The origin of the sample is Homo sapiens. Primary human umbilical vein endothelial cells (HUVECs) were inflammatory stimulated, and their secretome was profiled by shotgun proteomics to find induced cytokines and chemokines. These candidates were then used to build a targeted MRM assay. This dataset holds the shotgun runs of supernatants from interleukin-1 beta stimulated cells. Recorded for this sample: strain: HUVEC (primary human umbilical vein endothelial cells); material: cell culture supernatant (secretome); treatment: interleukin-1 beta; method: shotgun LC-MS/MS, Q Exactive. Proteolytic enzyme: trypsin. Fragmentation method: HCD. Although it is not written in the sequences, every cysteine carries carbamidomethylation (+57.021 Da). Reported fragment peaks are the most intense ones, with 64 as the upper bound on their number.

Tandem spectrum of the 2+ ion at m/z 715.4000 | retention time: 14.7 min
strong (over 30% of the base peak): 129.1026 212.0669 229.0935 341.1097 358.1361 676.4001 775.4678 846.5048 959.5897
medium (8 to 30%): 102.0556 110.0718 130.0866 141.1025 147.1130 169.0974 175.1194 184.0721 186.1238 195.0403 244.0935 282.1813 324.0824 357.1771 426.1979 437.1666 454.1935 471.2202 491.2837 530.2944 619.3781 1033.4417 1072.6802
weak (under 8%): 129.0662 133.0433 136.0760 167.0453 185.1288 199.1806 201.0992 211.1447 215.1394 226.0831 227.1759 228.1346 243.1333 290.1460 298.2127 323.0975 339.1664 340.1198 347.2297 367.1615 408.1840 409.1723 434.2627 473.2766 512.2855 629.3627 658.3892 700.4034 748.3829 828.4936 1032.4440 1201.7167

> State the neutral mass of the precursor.
Neutral mass: 1428.785 Da; formula: (m/z − 1.00728) × 2.

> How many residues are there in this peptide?
It has 14 residues.

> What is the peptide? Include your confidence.
NNELIAVGKGSSLK, probable

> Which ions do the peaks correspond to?
102.0556: immonium E
129.1026: y1-H2O
130.0866: y1-NH3
147.1130: y1
185.1288: internal-IA
186.1238: internal-GK
199.1806: internal-LI-CO
201.0992: a2
212.0669: b2-NH3
215.1394: internal-EL-CO
226.0831: internal-NE-H2O
227.1759: internal-LI
228.1346: internal-AVG
229.0935: b2
243.1333: internal-EL
244.0935: internal-NE
298.2127: internal-LIA
339.1664: internal-NEL-H2O
341.1097: b3-NH3
347.2297: y3
357.1771: internal-NEL
358.1361: b3
434.2627: y4
454.1935: b4-NH3
471.2202: b4
473.2766: y5-H2O
491.2837: y5
619.3781: y6
658.3892: y13²⁺
676.4001: y7
775.4678: y8
828.4936: y9-H2O
846.5048: y9
959.5897: y10
1072.6802: y11
1201.7167: y12

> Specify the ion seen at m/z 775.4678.
m/z 775.4678: y8, the last 8 residues (VGKGSSLK), charge 1+.